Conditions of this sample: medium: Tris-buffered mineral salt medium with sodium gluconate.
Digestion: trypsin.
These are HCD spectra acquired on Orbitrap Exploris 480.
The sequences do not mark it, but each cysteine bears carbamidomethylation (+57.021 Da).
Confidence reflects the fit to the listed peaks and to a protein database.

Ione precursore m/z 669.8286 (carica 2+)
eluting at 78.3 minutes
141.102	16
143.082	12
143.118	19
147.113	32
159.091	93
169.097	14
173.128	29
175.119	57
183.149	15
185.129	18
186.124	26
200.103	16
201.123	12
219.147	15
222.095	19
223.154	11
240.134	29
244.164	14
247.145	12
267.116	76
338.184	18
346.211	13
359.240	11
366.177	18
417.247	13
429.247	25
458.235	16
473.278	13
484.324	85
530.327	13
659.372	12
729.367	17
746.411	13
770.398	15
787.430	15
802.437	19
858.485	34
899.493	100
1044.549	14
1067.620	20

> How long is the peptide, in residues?
The peptide is 11 residues long.

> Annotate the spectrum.
147.11 y1; 159.09 imm. W; 267.12 a2; 346.21 y3; 417.25 y4; 530.33 y5; 659.37 y6; 770.40 y7-NH3; 787.43 y7; 1044.55 y9

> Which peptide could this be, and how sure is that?
MYWAQELAAQK (very high)

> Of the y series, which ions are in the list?
y1, y3, y4, y5, y6, y7 and y9.

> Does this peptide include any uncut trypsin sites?
There are none.